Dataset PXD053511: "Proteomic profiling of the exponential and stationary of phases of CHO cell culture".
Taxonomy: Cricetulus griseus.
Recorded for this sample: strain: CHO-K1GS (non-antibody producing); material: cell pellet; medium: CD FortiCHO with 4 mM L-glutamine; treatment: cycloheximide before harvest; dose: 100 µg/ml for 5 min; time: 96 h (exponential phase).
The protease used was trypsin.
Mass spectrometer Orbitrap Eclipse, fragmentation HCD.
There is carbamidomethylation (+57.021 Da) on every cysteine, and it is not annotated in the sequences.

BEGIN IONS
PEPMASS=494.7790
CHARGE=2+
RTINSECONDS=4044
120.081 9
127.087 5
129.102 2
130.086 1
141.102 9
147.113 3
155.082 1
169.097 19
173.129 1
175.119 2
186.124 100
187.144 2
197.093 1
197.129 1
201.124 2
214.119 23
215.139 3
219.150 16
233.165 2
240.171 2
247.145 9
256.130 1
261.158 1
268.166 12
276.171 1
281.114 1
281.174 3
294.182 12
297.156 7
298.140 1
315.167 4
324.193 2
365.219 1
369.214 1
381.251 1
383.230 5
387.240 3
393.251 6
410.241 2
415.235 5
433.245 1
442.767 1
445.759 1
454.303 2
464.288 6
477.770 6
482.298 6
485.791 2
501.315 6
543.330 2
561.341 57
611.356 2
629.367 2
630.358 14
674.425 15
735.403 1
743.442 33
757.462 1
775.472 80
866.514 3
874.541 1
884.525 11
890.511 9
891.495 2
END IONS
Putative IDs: {"PGVFDLVNK": 0.60}
Neutral mass: 987.543 Da
Fragment assignments:
* 147.113 = y1 +K
* 261.158 = y2 +N
* 735.403 = y6
* 891.495 = y8 +GV
* 155.082 = b2 +PG
* 129.102 = y1-H2O
* 130.086 = y1-NH3
* 127.087 = a2
* 120.081 = imm(F)